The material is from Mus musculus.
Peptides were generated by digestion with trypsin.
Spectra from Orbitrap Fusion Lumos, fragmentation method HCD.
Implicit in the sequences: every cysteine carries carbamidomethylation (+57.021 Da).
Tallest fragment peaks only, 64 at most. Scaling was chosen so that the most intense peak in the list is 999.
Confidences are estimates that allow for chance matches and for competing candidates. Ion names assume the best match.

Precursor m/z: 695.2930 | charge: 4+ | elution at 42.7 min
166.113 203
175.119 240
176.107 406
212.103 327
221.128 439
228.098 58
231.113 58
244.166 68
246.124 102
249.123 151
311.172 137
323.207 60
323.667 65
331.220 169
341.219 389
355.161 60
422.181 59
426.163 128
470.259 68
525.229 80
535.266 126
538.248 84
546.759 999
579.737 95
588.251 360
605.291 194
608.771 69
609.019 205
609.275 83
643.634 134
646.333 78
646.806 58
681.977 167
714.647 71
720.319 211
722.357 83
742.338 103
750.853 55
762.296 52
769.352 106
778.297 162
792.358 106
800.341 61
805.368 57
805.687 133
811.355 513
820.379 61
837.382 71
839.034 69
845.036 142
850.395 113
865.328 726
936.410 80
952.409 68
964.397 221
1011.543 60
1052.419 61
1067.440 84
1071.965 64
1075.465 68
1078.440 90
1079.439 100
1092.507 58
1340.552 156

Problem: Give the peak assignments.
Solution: y2++ = 166.113 | y1 = 175.119 | a2 = 221.128 | b2-H2O = 231.113 | b2 = 249.123 | y5++ = 323.667 | y2 = 331.220 | y9-NH3++ = 538.248 | y9++ = 546.759 | y15+++ = 605.291 | y16+++ = 643.634 | y5 = 646.333 | y17+++ = 681.977 | y18+++ = 720.319 | y12-NH3++ = 742.338 | y12++ = 750.853 | y9 = 1092.507

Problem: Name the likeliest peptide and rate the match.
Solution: FTGS(+79.97)FDDDAEIHRDPYGEEADRR
Conf.: highly likely, 95%
Next best: none found

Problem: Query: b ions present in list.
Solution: b2.

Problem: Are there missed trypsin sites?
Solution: 2, on the C-terminal side of R13 and R22.